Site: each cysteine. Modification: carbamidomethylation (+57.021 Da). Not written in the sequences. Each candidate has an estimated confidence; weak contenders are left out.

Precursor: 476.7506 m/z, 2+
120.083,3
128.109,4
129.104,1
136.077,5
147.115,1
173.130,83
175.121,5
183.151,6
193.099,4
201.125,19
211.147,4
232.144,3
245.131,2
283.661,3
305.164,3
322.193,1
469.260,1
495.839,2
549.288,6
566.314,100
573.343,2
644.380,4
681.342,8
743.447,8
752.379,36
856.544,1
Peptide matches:
1) SIADPFFR (secure)
Modifications: none
Molecular formula: C45H65N11O12
Calculated monoisotopic mass: 951.4814 Da
Mass error: +5.5 ppm
Matched intensity: 86%
Measured neutral mass: 951.487 Da
Order not shown by the fragments: S1-I2
Explained peaks: 120.083: Imm-F; 173.130: a2; 175.121: y1; 201.125: b2; 245.131: int(PF); 283.661: y4++; 305.164: y2-NH3; 322.193: y2; 469.260: y3; 549.288: y4-NH3; 566.314: y4; 681.342: y5; 752.379: y6

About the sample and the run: Origin (species): Homo sapiens. Peptide fragmentation: HCD.